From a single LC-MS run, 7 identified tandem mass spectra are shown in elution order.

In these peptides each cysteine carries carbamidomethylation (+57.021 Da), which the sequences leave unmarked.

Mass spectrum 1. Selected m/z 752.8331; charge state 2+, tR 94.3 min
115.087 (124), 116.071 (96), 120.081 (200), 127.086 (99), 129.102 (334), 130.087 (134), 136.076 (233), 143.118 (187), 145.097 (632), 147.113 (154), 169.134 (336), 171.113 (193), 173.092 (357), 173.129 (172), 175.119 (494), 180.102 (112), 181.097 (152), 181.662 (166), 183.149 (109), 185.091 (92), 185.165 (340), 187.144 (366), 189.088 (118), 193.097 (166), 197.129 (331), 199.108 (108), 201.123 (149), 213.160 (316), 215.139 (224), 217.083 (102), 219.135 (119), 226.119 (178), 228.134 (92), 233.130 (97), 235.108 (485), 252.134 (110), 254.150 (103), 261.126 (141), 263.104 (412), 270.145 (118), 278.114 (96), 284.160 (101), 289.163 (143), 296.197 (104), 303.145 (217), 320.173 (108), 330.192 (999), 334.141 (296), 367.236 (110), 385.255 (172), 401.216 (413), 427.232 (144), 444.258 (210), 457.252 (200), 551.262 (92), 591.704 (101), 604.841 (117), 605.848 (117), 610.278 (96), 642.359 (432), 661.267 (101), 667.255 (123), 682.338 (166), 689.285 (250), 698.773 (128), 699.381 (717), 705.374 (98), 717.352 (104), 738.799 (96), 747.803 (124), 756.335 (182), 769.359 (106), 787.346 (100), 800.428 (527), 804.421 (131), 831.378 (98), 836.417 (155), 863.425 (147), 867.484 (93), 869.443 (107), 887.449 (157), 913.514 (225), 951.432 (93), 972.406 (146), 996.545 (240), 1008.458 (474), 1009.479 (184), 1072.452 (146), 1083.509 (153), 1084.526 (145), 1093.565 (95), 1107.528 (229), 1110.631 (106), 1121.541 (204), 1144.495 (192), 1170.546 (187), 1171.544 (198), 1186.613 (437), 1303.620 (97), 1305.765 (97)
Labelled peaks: 175.119 is y1; 551.262 is y4; 769.359 is y6; 1072.452 is y9; 263.104 is b2; 334.141 is b3; 705.374 is y6-CH4SO; 951.432 is y8-CH4SO; 1008.458 is y9-CH4SO; 1107.528 is y10-CH4SO; 235.108 is a2; 120.081 is imm. F
Peptide call: DFAVGDMFATQM(+15.99)R - highly likely, 85% / none of these - less likely, 15%
Monoisotopic mass: 1503.6486 Da | Share of listed intensity explained: 16% | From protein: Possible glyoxalase II (Hydroxyacylglutathione hydrolase) (GLX II) (Rv0634c, I6Y4A5)
Another precursor seems to contribute: IVATATSGADPVIM(+15.99)LTGPTPATR (3+), giving 213.160 is b2; 444.258 is y4; 642.359 is y6; 699.381 is y7; 800.428 is y8; 887.449 is b10; 913.514 is y9

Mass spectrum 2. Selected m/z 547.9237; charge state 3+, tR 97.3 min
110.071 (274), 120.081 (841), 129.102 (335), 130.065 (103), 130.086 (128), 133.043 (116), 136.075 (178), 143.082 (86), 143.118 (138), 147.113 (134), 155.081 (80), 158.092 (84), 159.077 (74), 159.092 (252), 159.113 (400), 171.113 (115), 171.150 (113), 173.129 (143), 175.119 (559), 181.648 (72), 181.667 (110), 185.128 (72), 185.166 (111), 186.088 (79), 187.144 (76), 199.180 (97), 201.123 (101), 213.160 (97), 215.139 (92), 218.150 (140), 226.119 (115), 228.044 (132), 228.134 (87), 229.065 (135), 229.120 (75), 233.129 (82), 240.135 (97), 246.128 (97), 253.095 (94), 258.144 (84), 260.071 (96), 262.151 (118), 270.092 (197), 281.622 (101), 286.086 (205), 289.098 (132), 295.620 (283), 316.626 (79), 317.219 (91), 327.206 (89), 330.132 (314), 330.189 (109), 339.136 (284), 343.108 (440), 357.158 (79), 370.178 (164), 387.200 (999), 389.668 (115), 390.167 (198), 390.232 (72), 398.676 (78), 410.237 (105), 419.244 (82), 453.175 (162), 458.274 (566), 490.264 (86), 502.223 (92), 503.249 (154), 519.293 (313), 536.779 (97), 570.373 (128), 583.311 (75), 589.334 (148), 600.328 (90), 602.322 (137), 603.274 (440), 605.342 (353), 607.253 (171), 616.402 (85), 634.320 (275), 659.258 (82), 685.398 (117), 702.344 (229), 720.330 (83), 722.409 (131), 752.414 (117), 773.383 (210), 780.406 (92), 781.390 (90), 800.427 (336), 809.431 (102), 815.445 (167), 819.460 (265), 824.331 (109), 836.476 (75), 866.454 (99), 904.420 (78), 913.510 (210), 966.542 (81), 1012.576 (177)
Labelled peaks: 175.119 is y1; 387.200 is y3; 502.223 is y4; 603.274 is y5; 702.344 is y6; 773.383 is y7; 904.420 is y8; 158.092 is y1-NH3; 370.178 is y3-NH3; 357.158 is b3-H2O; 720.330 is b6-H2O; 136.075 is imm. Y; 159.092 is imm. W
Peptide call: STWYTVMAVTDPDR - almost certain, 99%
Monoisotopic mass: 1640.7505 Da | Share of listed intensity explained: 20% | From protein: Probable acyl-CoA dehydrogenase FadE25 (fadE25, P9WQG1)

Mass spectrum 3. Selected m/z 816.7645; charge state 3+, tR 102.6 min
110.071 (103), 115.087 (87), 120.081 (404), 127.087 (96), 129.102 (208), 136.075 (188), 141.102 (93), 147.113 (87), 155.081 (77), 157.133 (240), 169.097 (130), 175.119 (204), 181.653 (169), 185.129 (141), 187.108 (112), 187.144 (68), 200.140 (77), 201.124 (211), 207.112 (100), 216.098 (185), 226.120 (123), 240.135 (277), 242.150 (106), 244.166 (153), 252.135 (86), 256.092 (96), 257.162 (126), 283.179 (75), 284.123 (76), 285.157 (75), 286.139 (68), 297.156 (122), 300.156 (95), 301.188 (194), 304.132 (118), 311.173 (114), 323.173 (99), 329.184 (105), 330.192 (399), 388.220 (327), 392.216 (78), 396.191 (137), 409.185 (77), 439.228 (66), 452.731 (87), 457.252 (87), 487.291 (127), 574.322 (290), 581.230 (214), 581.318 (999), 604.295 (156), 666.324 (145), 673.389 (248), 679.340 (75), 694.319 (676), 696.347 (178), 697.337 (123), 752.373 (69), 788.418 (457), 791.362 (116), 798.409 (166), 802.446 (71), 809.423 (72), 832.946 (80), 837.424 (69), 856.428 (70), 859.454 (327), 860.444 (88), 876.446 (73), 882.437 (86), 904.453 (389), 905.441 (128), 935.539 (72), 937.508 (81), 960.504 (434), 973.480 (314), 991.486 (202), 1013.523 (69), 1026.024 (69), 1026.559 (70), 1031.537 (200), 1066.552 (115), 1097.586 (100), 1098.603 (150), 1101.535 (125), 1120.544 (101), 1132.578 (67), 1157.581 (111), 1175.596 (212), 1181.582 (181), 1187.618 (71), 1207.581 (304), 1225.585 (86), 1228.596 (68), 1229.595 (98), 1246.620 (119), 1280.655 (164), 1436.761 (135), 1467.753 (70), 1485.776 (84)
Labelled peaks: 175.119 is y1; 581.318 is y5; 696.347 is y6; 809.423 is y7; 937.508 is y8; 1066.552 is y9; 1181.582 is y10; 1280.655 is y11; 1436.761 is y13; 832.946 is y15^2; 1026.024 is y19^2; 1132.578 is y22^2; 185.129 is b2; 242.150 is b3; 396.191 is y3-NH3; 157.133 is a2; 110.071 is imm. H
Peptide call: IAGGVDSALDIGVVDEKIDPAHTR - almost certain, 99%
Monoisotopic mass: 2447.2656 Da | Share of listed intensity explained: 20% | From protein: Biotin-dependent acetyl-/propionyl-coenzyme A carboxylase beta6 subunit (accD6, P9WQH5)

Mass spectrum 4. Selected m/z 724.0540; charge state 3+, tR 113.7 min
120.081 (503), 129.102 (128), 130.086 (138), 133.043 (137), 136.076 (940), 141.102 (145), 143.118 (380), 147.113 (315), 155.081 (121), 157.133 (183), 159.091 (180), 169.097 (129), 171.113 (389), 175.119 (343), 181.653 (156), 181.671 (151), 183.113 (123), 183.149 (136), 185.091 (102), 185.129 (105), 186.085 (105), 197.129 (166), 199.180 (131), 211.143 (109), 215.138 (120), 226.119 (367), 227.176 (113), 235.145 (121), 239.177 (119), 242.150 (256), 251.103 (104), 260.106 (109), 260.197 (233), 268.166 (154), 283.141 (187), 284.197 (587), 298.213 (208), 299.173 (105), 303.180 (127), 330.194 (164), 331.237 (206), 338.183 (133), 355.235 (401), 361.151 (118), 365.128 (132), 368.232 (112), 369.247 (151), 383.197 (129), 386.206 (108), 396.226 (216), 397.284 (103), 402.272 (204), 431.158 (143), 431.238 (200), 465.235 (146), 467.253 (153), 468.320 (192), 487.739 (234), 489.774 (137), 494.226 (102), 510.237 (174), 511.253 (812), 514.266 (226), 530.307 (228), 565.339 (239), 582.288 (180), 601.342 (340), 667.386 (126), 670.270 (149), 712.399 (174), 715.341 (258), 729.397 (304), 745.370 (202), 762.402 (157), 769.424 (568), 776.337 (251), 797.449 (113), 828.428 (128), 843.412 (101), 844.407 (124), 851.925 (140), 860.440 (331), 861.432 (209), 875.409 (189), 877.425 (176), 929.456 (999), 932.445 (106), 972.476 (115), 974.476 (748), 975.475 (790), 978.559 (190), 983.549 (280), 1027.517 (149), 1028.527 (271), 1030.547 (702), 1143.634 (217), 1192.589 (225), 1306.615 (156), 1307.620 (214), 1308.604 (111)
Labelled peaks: 175.119 is y1; 303.180 is y3; 431.238 is y4; 530.307 is y5; 601.342 is y6; 729.397 is y7; 860.440 is y8; 1030.547 is y10; 1143.634 is y11; 361.151 is b3; 715.341 is b7; 828.428 is b8; 1027.517 is b10; 843.412 is y8-NH3; 133.043 is a1
Peptide call: CSLPISGLQAIGLMQAVQGAR - almost certain, 99%
Monoisotopic mass: 2169.1398 Da | Share of listed intensity explained: 16% | From protein: Heme-binding protein Rv0203 (Rv0203, I6X8R5)
Another precursor seems to contribute: VAILAPQGIDYVCGFYAAIK (3+), giving 147.113 is y1; 171.113 is b2; 260.197 is y2; 284.197 is b3; 397.284 is b4; 402.272 is y4; 468.320 is b5; 712.399 is y6; 769.424 is y7; 929.456 is y8; 978.559 is b10; 1028.527 is y9; 1306.615 is y11

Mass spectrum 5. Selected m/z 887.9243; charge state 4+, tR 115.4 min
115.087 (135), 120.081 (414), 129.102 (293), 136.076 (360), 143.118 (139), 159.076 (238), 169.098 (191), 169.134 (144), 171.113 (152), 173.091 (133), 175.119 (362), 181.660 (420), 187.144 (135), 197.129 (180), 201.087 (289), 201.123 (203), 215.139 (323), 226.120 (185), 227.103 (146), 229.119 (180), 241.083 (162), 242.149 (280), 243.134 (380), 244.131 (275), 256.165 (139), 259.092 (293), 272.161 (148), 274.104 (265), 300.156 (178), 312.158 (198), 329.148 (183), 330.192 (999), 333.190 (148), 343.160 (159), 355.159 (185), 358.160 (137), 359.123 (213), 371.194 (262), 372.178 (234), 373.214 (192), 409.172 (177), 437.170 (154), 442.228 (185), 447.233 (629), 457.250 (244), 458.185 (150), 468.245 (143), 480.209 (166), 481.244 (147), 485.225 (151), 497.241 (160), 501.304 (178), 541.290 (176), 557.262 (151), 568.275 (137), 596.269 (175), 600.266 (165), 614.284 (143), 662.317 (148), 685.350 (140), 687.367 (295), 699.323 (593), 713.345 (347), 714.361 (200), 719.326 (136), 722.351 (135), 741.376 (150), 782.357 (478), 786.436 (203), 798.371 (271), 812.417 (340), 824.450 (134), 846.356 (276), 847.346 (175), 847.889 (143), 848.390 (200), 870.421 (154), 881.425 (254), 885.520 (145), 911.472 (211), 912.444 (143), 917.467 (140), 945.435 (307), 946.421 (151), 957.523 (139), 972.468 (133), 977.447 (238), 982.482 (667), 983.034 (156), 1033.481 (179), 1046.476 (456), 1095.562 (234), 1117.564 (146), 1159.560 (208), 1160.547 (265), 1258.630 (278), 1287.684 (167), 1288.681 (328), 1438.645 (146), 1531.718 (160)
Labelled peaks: 175.119 is y1; 333.190 is y3; 447.233 is y4; 699.323 is y6; 846.356 is y7; 945.435 is y8; 1046.476 is y9; 1159.560 is y10; 719.326 is y12^2; 798.371 is y14^2; 847.889 is y15^2; 1033.481 is y18^2; 722.351 is y19^3; 256.165 is b3; 371.194 is b4; 442.228 is b5; 614.284 is b7; 713.345 is b8; 812.417 is b9; 911.472 is b10; 782.357 is y7-CH4SO; 881.425 is y8-CH4SO; 1095.562 is y10-CH4SO; 1258.630 is y11-CH4SO; 1531.718 is y14-CH4SO; 481.244 is b6-H2O; 596.269 is b7-H2O; 115.087 is a2; 685.350 is a8; 226.120 is int SGV-H2O; 244.131 is int SGV; 274.104 is int ESG; 300.156 is int AID; 343.160 is int AGDV; 358.160 is int EEV; 359.123 is int DAGD; 372.178 is int IEE; 437.170 is int SADY; 136.076 is imm. Y; 848.390 is y15^2 13C
Peptide call: AAIDAGDVVVAEESGVIEEVSADYITVM(+15.99)HDNGTR - almost certain, 99%
Monoisotopic mass: 3547.6624 Da | Share of listed intensity explained: 43% | From protein: DNA-directed RNA polymerase subunit beta (rpoB, P9WGY9)

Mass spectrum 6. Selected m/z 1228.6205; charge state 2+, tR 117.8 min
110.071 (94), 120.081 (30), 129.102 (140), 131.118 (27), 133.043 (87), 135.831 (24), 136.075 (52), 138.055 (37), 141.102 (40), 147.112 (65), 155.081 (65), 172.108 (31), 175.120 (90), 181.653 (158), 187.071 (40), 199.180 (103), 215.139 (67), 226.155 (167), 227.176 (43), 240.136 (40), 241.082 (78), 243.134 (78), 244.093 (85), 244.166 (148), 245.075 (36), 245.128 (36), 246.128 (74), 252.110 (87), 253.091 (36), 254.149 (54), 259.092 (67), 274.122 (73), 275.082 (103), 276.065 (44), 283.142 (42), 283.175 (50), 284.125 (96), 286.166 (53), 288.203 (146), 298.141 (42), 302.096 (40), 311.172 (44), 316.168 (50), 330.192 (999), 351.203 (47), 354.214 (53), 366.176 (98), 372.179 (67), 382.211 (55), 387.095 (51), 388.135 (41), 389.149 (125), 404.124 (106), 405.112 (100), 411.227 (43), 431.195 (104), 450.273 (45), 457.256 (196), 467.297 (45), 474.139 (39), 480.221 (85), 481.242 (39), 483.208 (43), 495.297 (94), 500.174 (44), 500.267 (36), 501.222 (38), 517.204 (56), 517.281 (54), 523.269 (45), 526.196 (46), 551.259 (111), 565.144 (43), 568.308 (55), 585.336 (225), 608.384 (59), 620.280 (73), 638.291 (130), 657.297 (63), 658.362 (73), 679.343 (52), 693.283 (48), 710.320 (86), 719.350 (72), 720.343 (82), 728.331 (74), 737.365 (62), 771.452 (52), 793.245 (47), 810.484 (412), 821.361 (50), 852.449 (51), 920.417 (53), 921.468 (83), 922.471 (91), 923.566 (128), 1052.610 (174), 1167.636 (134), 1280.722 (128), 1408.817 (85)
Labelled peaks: 147.112 is y1; 244.166 is y2; 366.176 is b3; 480.221 is b4; 551.259 is b5; 638.291 is b6; 737.365 is b7; 921.468 is b9; 129.102 is y1-H2O; 226.155 is y2-H2O; 620.280 is b6-H2O; 719.350 is b7-H2O; 720.343 is b7-NH3; 110.071 is imm. H; 120.081 is imm. F; 922.471 is b9 13C
Peptide call: LDHNASVLAPFADFDQVMAAVPK - highly likely, 90%
Monoisotopic mass: 2455.2206 Da | Share of listed intensity explained: 18% | From protein: Uncharacterized FAD-linked oxidoreductase Rv2280 (Rv2280, P9WIT1)

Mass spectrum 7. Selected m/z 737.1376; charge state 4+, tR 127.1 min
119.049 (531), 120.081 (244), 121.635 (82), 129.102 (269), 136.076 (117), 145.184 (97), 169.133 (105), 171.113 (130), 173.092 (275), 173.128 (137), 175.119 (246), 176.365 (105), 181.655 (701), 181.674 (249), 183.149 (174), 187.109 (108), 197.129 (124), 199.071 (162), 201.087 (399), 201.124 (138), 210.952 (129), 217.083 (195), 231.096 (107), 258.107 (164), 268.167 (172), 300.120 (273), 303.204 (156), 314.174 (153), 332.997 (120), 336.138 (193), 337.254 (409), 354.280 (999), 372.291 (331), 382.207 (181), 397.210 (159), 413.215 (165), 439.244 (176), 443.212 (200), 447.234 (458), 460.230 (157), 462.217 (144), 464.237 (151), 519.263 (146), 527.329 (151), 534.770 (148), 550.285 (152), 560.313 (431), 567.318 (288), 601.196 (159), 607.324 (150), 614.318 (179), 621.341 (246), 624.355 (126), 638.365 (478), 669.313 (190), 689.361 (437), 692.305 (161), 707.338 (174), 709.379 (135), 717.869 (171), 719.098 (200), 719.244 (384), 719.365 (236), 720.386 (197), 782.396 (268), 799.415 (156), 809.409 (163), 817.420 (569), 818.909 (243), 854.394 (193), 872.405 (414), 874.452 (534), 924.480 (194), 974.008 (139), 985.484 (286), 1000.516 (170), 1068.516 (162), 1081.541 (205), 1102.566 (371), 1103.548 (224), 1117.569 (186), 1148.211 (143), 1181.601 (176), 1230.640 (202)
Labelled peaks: 175.119 is y1; 447.234 is y4; 560.313 is y5; 689.361 is y6; 817.420 is y7; 1102.566 is y10; 1230.640 is y11; 717.869 is y13^2; 782.396 is y14^2; 874.452 is y16^2; 1081.541 is y20^2; 201.087 is b2; 314.174 is b3; 799.415 is y7-H2O; 607.324 is y11-NH3^2; 809.409 is y15-NH3^2; 567.318 is b6-H2O; 173.092 is a2; 258.107 is int AEG; 120.081 is imm. F
Peptide call: AELATVAGATDVVLAEGFKDAVQELTNGR - highly likely, 90%
Monoisotopic mass: 2944.5142 Da | Share of listed intensity explained: 30% | From protein: Probable NADPH quinone oxidoreductase FadB4 (NADPH:quinone reductase) (Zeta-crystallin) (fadB4, P95185)

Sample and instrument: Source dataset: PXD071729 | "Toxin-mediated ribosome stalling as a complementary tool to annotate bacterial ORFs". The biological material was derived from Mycobacterium tuberculosis H37Rv. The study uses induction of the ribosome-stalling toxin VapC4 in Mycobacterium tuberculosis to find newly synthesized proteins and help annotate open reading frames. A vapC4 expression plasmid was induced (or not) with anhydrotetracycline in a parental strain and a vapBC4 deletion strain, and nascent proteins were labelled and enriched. Proteolytic enzyme: trypsin. Tandem mass spectra were obtained on Orbitrap Eclipse.